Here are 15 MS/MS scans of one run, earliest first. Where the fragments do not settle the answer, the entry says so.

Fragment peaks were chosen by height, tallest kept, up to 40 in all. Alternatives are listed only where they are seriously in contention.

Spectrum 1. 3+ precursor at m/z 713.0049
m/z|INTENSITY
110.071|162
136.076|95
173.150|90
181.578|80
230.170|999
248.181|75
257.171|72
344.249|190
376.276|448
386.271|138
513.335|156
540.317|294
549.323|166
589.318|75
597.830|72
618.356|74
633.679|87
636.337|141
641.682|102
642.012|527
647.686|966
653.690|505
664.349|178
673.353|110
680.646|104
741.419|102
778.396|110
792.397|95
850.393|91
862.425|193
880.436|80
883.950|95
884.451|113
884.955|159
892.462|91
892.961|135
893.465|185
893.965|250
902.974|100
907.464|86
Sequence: [TMT6plex]-RYS[Phospho]EDS[Phospho]RINNHK[TMT6plex], 99%
Explained intensity: 36%
Fragment matches: 110.071: Imm-H, 136.076: Imm-Y, 230.170: intact tag, 257.171: y2 2+, 376.276: y1, 386.271: b1, 513.335: y2, 540.317: y7-H3PO4 2+, 597.830: y8-H3PO4 2+, 618.356: b3-H3PO4, 741.419: y4, 862.425: b5-H3PO4

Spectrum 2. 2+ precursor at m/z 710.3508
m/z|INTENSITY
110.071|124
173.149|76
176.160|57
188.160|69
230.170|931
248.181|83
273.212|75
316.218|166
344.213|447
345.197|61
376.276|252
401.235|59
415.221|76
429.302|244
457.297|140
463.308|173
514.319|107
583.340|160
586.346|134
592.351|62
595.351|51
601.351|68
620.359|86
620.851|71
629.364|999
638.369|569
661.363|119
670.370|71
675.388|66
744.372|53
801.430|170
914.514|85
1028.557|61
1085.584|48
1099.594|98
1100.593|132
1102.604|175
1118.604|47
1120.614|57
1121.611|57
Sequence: [TMT6plex]-NIGS[Phospho]M[Oxidation]ESK[TMT6plex], 99%
Explained intensity: 44%
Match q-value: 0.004
Fragment matches: 230.170: intact tag, 316.218: a1, 344.213: b1, 376.276: y1, 429.302: a2, 457.297: b2, 463.308: y2, 514.319: b3, 583.340: b4-H3PO4, 592.351: y3, 661.363: precursor-H3PO4 2+, 675.388: y4-CH4SO

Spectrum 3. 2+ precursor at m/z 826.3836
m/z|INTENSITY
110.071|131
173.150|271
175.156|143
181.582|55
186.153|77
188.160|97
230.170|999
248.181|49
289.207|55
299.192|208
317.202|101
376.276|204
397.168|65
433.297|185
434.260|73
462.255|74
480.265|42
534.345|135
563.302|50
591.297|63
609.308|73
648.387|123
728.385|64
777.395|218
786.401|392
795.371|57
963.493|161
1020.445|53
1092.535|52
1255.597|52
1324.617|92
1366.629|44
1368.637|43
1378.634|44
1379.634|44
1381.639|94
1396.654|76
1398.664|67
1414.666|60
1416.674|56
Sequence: [TMT6plex]-S[Phospho]YEGEENTGK[TMT6plex], 99%
Explained intensity: 48%
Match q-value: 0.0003
Fragment matches: 230.170: intact tag, 376.276: y1, 397.168: b1, 433.297: y2, 462.255: b2-H3PO4, 534.345: y3, 591.297: b3-H3PO4, 648.387: y4, 777.395: precursor-H3PO4 2+, 963.493: y7, 1020.445: b7-H3PO4, 1092.535: y8, 1255.597: y9

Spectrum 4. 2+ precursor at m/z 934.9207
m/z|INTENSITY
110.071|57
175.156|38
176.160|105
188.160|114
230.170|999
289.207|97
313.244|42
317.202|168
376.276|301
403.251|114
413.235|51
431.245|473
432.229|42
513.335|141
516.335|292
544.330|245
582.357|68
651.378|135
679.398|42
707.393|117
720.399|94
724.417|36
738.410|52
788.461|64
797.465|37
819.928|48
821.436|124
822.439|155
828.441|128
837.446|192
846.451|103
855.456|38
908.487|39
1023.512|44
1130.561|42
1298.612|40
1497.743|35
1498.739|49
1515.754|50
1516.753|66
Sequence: [TMT6plex]-SNIYNNS[Phospho]SS[Phospho]HK[TMT6plex], 50% / [TMT6plex]-SNIYNNSS[Phospho]S[Phospho]HK[TMT6plex], 40% / [TMT6plex]-SNIYNNS[Phospho]S[Phospho]SHK[TMT6plex], 10%
These differ only in where the modification sits.
Fragment matches for the leading candidate: 110.071: Imm-H, 230.170: intact tag, 289.207: a1, 317.202: b1, 376.276: y1, 403.251: a2, 413.235: b2-H2O, 431.245: b2, 513.335: y2, 516.335: a3, 544.330: b3, 582.357: y3-H3PO4, 679.398: a4, 707.393: b4, 821.436: b5

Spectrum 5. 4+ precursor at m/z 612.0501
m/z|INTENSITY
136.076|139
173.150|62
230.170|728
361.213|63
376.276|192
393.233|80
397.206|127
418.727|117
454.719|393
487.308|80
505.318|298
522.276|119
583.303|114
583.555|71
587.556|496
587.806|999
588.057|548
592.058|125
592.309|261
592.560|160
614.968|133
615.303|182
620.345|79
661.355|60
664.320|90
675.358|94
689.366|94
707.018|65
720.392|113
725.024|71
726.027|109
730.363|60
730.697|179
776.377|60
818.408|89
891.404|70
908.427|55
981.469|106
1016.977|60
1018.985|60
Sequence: [TMT6plex]-YERDDTK[TMT6plex]YES[Phospho]DEK[TMT6plex], 98%
Explained intensity: 72%
Fragment matches: 136.076: Imm-Y, 230.170: intact tag, 376.276: y1, 393.233: b1, 397.206: b4 2+, 454.719: b5 2+, 487.308: y2-H2O, 505.318: y2, 522.276: b2, 587.556: precursor-H3PO4 4+, 587.806: precursor-H3PO4 4+ iso1, 588.057: precursor-H3PO4 4+ iso2, 620.345: y3, 661.355: b3-NH3, 675.358: b7-NH3 2+, 689.366: y4-H3PO4, 720.392: y8-H3PO4 2+, 776.377: b4-NH3, 818.408: y5-H3PO4, 891.404: b5-NH3, 908.427: b5, 981.469: y6-H3PO4

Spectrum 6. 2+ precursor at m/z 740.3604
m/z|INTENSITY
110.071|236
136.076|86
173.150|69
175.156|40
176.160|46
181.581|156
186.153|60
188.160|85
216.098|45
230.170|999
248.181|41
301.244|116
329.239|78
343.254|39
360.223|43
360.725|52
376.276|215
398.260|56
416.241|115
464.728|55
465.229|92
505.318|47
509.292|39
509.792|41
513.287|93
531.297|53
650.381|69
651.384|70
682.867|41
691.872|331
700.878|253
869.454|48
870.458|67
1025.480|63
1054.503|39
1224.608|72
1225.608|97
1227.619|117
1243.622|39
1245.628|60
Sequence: [TMT6plex]-VS[Phospho]DYSNEK[TMT6plex], 80% / [TMT6plex]-VSDY[Phospho]SNEK[TMT6plex], 10% / [TMT6plex]-VSDYS[Phospho]NEK[TMT6plex], 10%
These differ only in where the modification sits.
Fragment matches for the leading candidate: 136.076: Imm-Y, 230.170: intact tag, 301.244: a1, 329.239: b1, 376.276: y1, 398.260: b2-H3PO4, 505.318: y2, 513.287: b3-H3PO4, 869.454: y5

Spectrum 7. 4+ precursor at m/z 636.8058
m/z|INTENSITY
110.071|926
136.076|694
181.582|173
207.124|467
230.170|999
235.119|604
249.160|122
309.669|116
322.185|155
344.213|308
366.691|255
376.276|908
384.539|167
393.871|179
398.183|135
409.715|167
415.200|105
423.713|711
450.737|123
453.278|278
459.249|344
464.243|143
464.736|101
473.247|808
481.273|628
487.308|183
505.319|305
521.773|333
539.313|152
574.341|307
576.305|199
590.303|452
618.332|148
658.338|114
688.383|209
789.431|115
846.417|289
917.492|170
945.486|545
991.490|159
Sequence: [TMT6plex]-NHHNNVPHYISDTNS[Phospho]EK[TMT6plex], 98%
Explained intensity: 87%
Fragment matches: 110.071: Imm-H, 136.076: Imm-Y, 207.124: int. PH-CO, 230.170: intact tag, 235.119: int. PH, 309.669: b3 2+, 344.213: b1, 366.691: b4 2+, 376.276: y1, 393.871: b8 3+, 398.183: int. PHY, 415.200: b5-NH3 2+, 423.713: b5 2+, 453.278: a2, 464.243: b2-NH3, 464.736: b6-NH3 2+, 473.247: b6 2+, 481.273: b2, 487.308: y2-H2O, 505.319: y2, 521.773: b7 2+, 574.341: y3-H3PO4, 590.303: b8 2+, 618.332: b3, 688.383: y4-H3PO4, 789.431: y5-H3PO4, 846.417: b5, 917.492: a6, 945.486: b6, 991.490: y7-H3PO4

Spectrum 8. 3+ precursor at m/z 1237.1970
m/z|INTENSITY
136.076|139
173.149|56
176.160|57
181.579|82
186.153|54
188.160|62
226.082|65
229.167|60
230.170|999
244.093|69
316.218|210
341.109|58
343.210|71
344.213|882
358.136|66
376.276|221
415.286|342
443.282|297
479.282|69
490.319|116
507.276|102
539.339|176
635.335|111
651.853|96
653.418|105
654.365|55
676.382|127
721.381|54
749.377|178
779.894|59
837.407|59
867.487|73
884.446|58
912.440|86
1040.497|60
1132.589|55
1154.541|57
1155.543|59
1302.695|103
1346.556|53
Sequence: [TMT6plex]-NVPLYNERNNDDDEDDGIS[Phospho]S[Phospho]TM[Oxidation]RDYK[TMT6plex], 40% / [TMT6plex]-NVPLYNERNNDDDEDDGISS[Phospho]T[Phospho]M[Oxidation]RDYK[TMT6plex], 25% / [TMT6plex]-NVPLYNERNNDDDEDDGIS[Phospho]ST[Phospho]M[Oxidation]RDYK[TMT6plex], 25%
These differ only in where the modification sits.
Fragment matches for the leading candidate: 136.076: Imm-Y, 226.082: int. NE-H2O, 230.170: intact tag, 244.093: int. NE, 316.218: a1, 344.213: b1, 376.276: y1, 415.286: a2, 443.282: b2, 539.339: y2, 653.418: b4, 654.365: y3, 779.894: b11 2+, 837.407: b12 2+

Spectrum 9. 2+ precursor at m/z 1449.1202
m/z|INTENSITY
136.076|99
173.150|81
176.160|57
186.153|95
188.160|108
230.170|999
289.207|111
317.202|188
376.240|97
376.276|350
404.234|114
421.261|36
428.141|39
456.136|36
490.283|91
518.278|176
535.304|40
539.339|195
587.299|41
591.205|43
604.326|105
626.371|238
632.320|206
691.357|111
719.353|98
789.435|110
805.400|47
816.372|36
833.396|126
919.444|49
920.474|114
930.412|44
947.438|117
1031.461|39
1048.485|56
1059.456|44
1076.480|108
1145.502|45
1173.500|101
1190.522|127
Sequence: [TMT6plex]-SSNNSNNENVYS[Phospho]NEDMYSYK[TMT6plex], 50% / [TMT6plex]-SSNNSNNENVY[Phospho]SNEDMYSYK[TMT6plex], 50%
These differ only in where the modification sits.
Fragment matches for the leading candidate: 136.076: Imm-Y, 230.170: intact tag, 289.207: a1, 317.202: b1, 376.240: a2, 376.276: y1, 404.234: b2, 490.283: a3, 518.278: b3, 539.339: y2, 604.326: a4, 626.371: y3, 632.320: b4, 691.357: a5, 719.353: b5, 789.435: y4, 805.400: a6, 816.372: b6-NH3, 833.396: b6, 919.444: a7, 920.474: y5, 930.412: b7-NH3, 947.438: b7, 1048.485: a8, 1059.456: b8-NH3, 1076.480: b8, 1173.500: b9-NH3, 1190.522: b9

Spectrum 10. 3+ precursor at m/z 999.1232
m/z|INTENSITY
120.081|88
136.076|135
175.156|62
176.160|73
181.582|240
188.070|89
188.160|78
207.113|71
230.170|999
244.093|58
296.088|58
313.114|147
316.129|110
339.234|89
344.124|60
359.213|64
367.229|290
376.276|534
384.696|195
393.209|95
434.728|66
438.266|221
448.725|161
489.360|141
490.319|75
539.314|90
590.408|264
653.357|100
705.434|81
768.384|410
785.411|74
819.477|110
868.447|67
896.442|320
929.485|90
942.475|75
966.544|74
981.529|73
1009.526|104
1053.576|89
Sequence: [TMT6plex]-HATNDQINES[Phospho]YEC[Carbamidomethyl]ASFNDTLK[TMT6plex], 70% / [TMT6plex]-HATNDQINESY[Phospho]EC[Carbamidomethyl]ASFNDTLK[TMT6plex], 25%
These differ only in where the modification sits.
Fragment matches for the leading candidate: 120.081: Imm-F, 136.076: Imm-Y, 230.170: intact tag, 244.093: int. DQ, 339.234: a1, 367.229: b1, 376.276: y1, 384.696: b5 2+, 438.266: b2, 448.725: b6 2+, 489.360: y2, 539.314: b3, 590.408: y3, 653.357: b4, 705.434: y4, 768.384: b5, 819.477: y5, 868.447: a6, 896.442: b6, 966.544: y6, 981.529: a7, 1009.526: b7, 1053.576: y7

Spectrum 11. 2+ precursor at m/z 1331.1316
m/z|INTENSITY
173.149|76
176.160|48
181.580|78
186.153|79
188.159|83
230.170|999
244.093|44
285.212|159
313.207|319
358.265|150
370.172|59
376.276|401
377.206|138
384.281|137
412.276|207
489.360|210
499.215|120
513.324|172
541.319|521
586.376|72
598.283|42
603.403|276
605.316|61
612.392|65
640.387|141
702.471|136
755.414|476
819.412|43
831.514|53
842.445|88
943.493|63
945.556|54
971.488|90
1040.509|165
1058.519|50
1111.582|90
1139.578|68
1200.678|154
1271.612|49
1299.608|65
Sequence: [TMT6plex]-M[Oxidation]VEVDS[Phospho]ESVC[Carbamidomethyl]PGTNEVNLK[TMT6plex], 65% / [TMT6plex]-M[Oxidation]VEVDSES[Phospho]VC[Carbamidomethyl]PGTNEVNLK[TMT6plex], 35%
These differ only in where the modification sits.
Fragment matches for the leading candidate: 230.170: intact tag, 358.265: y1-H2O, 370.172: int. PGTN, 376.276: y1, 377.206: b1, 412.276: b2-CH4SO, 489.360: y2, 499.215: int. PGTNE, 541.319: b3-CH4SO, 586.376: y3-NH3, 598.283: int. PGTNEV, 603.403: y3, 605.316: b3, 640.387: b4-CH4SO, 702.471: y4, 755.414: b5-CH4SO, 819.412: b5, 831.514: y5, 945.556: y6, 1200.678: y9

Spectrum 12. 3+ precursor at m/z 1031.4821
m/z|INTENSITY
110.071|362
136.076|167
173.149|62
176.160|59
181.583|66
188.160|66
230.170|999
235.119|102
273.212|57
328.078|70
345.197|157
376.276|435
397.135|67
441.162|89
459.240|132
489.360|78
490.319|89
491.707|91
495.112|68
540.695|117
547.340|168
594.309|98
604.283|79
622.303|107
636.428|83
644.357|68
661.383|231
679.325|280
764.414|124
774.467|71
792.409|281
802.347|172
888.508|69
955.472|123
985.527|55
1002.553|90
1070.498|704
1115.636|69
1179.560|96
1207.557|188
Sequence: [TMT6plex]-DNYGLYDHPS[Phospho]DDLYLNNINGNK[TMT6plex], 98%
Explained intensity: 86%
Fragment matches: 110.071: Imm-H, 136.076: Imm-Y, 230.170: intact tag, 235.119: int. HP, 345.197: b1, 376.276: y1, 459.240: b2, 490.319: y2, 495.112: int. PS[Phospho]DD, 547.340: y3, 594.309: a3, 604.283: b8 2+, 622.303: b3, 644.357: y4-NH3, 661.383: y4, 679.325: b4, 764.414: a5, 774.467: y5, 792.409: b5, 802.347: b12-H3PO4 2+, 888.508: y6, 955.472: b6, 985.527: y7-NH3, 1002.553: y7, 1070.498: b7, 1115.636: y8, 1179.560: a8, 1207.557: b8

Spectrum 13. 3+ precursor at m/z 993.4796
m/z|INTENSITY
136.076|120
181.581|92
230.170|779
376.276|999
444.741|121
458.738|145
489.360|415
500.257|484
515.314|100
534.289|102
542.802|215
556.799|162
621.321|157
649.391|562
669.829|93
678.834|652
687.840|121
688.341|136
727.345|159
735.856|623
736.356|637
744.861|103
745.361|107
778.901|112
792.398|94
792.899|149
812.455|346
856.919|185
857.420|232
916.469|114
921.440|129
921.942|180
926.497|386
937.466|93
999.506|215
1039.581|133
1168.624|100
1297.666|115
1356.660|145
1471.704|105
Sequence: [TMT6plex]-ERQSGET[Phospho]LEDNIEEINYC[Carbamidomethyl]IK[TMT6plex], 99%
Explained intensity: 84%
Fragment matches: 136.076: Imm-Y, 230.170: intact tag, 376.276: y1, 458.738: b6 2+, 489.360: y2, 500.257: b7-H3PO4 2+, 515.314: b2, 556.799: b8-H3PO4 2+, 621.321: b9-H3PO4 2+, 649.391: y3, 678.834: b10-H3PO4 2+, 735.856: b11-H3PO4 2+, 736.356: b11-H3PO4 2+ iso1, 792.398: b12-H3PO4 2+, 792.899: b12-H3PO4 2+ iso1, 812.455: y4, 856.919: b13-H3PO4 2+, 857.420: b13-H3PO4 2+ iso1, 916.469: b6, 921.440: b14-H3PO4 2+, 921.942: b14-H3PO4 2+ iso1, 926.497: y5, 999.506: b7-H3PO4, 1039.581: y6, 1168.624: y7, 1297.666: y8, 1356.660: b10-H3PO4

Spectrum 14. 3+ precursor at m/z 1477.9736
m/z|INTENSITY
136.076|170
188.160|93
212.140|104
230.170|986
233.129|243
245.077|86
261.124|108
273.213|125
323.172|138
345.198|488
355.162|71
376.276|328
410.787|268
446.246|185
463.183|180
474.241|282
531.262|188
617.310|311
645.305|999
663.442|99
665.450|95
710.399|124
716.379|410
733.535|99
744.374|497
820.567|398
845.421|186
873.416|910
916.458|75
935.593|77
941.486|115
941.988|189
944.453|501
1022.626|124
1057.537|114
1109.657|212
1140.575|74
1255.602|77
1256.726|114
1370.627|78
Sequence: [TMT6plex]-DEGNVEALT[Phospho]DDGEEGS[Phospho]IDEADPYSDYFSSDSK[TMT6plex]K[TMT6plex], 80% / [TMT6plex]-DEGNVEALT[Phospho]DDGEEGSIDEADPYS[Phospho]DYFSSDSK[TMT6plex]K[TMT6plex], 5% / [TMT6plex]-DEGNVEALT[Phospho]DDGEEGSIDEADPY[Phospho]SDYFSSDSK[TMT6plex]K[TMT6plex], 5%
These differ only in where the modification sits.
Fragment matches for the leading candidate: 136.076: Imm-Y, 230.170: intact tag, 233.129: int. PY-CO, 245.077: int. DE, 261.124: int. PY, 345.198: b1, 376.276: y1, 410.787: y3 2+, 446.246: a2, 463.183: int. DPYS, 474.241: b2, 531.262: b3, 617.310: a4, 645.305: b4, 710.399: y8 2+, 716.379: a5, 733.535: y2, 744.374: b5, 820.567: y3, 845.421: a6, 873.416: b6, 916.458: a7, 935.593: y4, 941.486: y12 2+, 941.988: y12 2+ iso1, 944.453: b7, 1022.626: y5, 1057.537: b8, 1109.657: y6, 1140.575: b9-H3PO4, 1255.602: b10-H3PO4, 1256.726: y7, 1370.627: b11-H3PO4

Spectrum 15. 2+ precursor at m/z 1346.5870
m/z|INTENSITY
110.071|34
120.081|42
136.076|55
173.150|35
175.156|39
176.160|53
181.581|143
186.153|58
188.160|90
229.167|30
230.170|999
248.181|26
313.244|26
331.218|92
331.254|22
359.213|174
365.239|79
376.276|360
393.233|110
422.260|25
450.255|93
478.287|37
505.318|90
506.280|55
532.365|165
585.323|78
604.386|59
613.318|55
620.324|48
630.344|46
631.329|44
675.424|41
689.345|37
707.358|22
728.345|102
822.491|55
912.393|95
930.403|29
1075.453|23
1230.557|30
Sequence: [TMT6plex]-EFNSNS[Phospho]EIDIS[Phospho]C[Carbamidomethyl]FNNGVK[TMT6plex], 70% / [TMT6plex]-EFNS[Phospho]NSEIDIS[Phospho]C[Carbamidomethyl]FNNGVK[TMT6plex], 10% / [TMT6plex]-EFNS[Phospho]NS[Phospho]EIDISC[Carbamidomethyl]FNNGVK[TMT6plex], 5%
These differ only in where the modification sits.
Fragment matches for the leading candidate: 120.081: Imm-F, 230.170: intact tag, 331.218: a1, 359.213: b1, 376.276: y1, 478.287: a2, 506.280: b2, 532.365: y3, 620.324: b3, 689.345: b4-H2O, 707.358: b4

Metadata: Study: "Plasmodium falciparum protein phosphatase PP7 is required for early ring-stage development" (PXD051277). Sample from Plasmodium falciparum 3D7. Saponin-lysed schizont pellets, urea lysis, LysC/trypsin digestion, TMT10plex labelling and pooling, SMOAC (TiO2 then Fe-NTA) phosphopeptide enrichment, basic reversed-phase fractionation; Orbitrap Eclipse with HCD MS2 or SPS-MS3 acquisition. The sample: strain: 3D7 DiCre PP7-HA:loxP; material: schizonts (saponin-lysed parasite pellet); medium: RPMI 1640 with Albumax II in human erythrocytes; extract: SMOAC phosphopeptide enrichment, basic reversed-phase fractionation; tmt channels: vehicle (DMSO) vs rapamycin-induced PP7 disruption, 5 each; fraction: fraction 4. Cleaved with trypsin. Mass spectrometer: Orbitrap Eclipse. Fragmentation method: HCD.